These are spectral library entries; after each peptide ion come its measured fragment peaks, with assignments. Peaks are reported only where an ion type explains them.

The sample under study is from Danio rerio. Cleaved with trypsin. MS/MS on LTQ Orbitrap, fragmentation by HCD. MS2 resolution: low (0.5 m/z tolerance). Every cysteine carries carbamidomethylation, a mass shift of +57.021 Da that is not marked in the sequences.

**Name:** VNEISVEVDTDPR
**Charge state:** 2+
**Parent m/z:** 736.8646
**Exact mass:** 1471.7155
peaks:
mass:175.2 ab:101 annotation:y1, mass:197.2 ab:85 annotation:b2-NH3,
mass:214.2 ab:248 annotation:b2, mass:272.1 ab:999 annotation:y2,
mass:343.1 ab:466 annotation:b3, mass:428.3 ab:91 annotation:a4,
mass:456.4 ab:213 annotation:b4, mass:603.3 ab:132 annotation:y5,
mass:702.2 ab:234 annotation:y6, mass:831.4 ab:225 annotation:y7,
mass:832.4 ab:117 annotation:y7 13C, mass:930.4 ab:107 annotation:y8,
mass:1017.5 ab:556 annotation:y9, mass:1018.4 ab:181 annotation:y9 13C,
mass:1112.5 ab:49 annotation:y10-H2O, mass:1130.6 ab:152 annotation:y10,
mass:1131.7 ab:53 annotation:y10 13C, mass:1201.4 ab:30 annotation:b11,
mass:1241.6 ab:26 annotation:y11-H2O, mass:1259.6 ab:130 annotation:y11,
mass:1260.6 ab:44 annotation:y11 13C
$$$$
Estimated confidence: high, 99%